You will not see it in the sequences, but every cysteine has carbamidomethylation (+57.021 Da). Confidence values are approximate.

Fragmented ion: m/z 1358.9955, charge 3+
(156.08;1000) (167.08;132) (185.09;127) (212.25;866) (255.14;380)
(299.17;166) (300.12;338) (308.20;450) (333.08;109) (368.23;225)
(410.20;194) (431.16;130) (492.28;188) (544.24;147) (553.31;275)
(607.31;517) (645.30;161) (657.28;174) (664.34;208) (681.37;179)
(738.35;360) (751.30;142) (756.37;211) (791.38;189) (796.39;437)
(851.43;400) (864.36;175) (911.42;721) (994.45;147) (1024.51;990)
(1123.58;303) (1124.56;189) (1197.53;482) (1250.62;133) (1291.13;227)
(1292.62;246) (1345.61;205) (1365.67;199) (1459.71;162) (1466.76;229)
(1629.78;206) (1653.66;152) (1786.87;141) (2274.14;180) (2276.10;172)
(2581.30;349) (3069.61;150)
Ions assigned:
- 156.08: y1 +H
- 255.14: y2 +V
- 368.23: y3 +L
- 553.31: y5 +GQ
- 681.37: y6 +Q
- 796.39: y7 +D
- 911.42: y8 +D
- 1024.51: y9 +L
- 1123.58: y10 +V
- 1466.76: y13 +TEL
- 1629.78: y14 +Y
- 2274.14: y20
- 2581.30: y23 +PPL
- 1291.13: y23++
- 1197.53: b10
- 664.34: y6-NH3
- 1292.62: b11-H2O
- 167.08: internal PS-H2O
- 185.09: internal PS
- 299.17: internal GQL
- 300.12: internal PSD
- 308.20: internal PPL
- 431.16: internal PSDM
- 492.28: internal PSPPL
- 544.24: internal PSDML
- 607.31: internal PPLPSD
Likeliest peptide: LWESM[+15.9949]STQAFLPSPPLPSDMLTYTELVLDDQGQLVH, probability 0.85
Precursor mass error: +0.1 ppm; Backbone bonds with an ion: 14 of 35; Source protein: Acetyl-CoA carboxylase 1 (ACACA, Q13085); Residues: 1612-1647; Taxon: Homo sapiens; Order taken from the database: L1-F10, L11-S13, P14-L16, P17-T22, T24-L26, G32-Q33

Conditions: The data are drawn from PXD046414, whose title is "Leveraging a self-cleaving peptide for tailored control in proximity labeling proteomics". Sample origin: Homo sapiens. Conditions of this sample: material: cells; extract: streptavidin pull-down of biotinylated proteins. The enzyme used for digestion was trypsin. Instrument for these spectra: Q Exactive HF. Peaks come from MaxQuant's processed lists, in which most multiply charged fragments are given as 1+.